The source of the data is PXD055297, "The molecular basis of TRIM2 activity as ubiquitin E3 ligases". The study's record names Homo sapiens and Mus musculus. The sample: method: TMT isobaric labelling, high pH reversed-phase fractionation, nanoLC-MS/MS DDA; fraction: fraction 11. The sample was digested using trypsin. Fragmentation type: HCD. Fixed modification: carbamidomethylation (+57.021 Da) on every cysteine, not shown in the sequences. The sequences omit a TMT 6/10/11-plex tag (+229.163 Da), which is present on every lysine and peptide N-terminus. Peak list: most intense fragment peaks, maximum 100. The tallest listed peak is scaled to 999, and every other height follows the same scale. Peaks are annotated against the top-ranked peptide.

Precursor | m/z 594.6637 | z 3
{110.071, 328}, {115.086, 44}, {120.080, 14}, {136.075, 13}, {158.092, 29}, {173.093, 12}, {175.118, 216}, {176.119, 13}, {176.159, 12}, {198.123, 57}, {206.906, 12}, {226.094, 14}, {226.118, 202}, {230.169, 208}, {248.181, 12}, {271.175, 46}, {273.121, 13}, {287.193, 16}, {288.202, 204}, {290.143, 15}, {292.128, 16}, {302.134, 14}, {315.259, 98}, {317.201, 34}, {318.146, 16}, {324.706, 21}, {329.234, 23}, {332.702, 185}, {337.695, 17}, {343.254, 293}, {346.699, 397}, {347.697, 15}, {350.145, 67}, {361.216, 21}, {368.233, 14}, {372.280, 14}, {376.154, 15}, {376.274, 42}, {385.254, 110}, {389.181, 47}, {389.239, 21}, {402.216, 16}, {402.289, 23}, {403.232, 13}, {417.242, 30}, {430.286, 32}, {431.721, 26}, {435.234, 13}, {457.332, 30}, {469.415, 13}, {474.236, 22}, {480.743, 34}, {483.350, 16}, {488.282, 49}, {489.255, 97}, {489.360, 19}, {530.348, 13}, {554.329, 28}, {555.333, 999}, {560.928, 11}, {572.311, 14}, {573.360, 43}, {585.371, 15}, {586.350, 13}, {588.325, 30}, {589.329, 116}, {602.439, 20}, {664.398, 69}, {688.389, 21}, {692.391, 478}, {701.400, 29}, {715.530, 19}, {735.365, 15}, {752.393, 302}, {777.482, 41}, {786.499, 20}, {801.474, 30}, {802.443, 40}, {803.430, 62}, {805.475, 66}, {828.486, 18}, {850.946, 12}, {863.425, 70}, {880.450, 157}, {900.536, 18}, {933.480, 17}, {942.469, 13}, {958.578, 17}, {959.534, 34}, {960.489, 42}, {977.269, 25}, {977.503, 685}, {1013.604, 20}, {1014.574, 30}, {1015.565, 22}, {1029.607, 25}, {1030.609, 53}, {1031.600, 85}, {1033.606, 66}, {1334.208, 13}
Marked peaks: 555.333 b3+ | 977.503 y8+ | 692.391 b4+ | 346.699 b4++ | 110.071 Imm-H | 752.393 y6+ | 343.254 b1+ | 175.118 y1+ | 230.169 cleaved tag | 288.202 y2+ | 226.118 PQ internal | 880.450 y7+ | 589.329 y5+ | 315.259 a1+ | 489.255 y8++ | 863.425 y7-NH3+ | 664.398 a4+ | 350.145 PDH internal | 805.475 b5+ | 198.123 PQ-CO internal | 488.282 y4+ | 389.181 PQY internal | 271.175 y2-NH3+ | 777.482 a5+ | 480.743 y8-NH3++ | 417.242 y3+ | 588.325 b8-H2O++ | 158.092 y1-NH3+ | 431.721 y7-H2O++ | 337.695 b4-H2O++ | 292.128 QY internal | 735.365 y6-NH3+ | 302.134 TAE internal | 136.075 Imm-Y | 176.119 y1+ 13C | 173.093 TA internal
Ranked matches:
1) IPDHIPQYTAELR, 99%
Calculated mass: 1780.9675 Da; Precursor error: +1.0 ppm; Species: Mus musculus; Observed mass: 1780.969 Da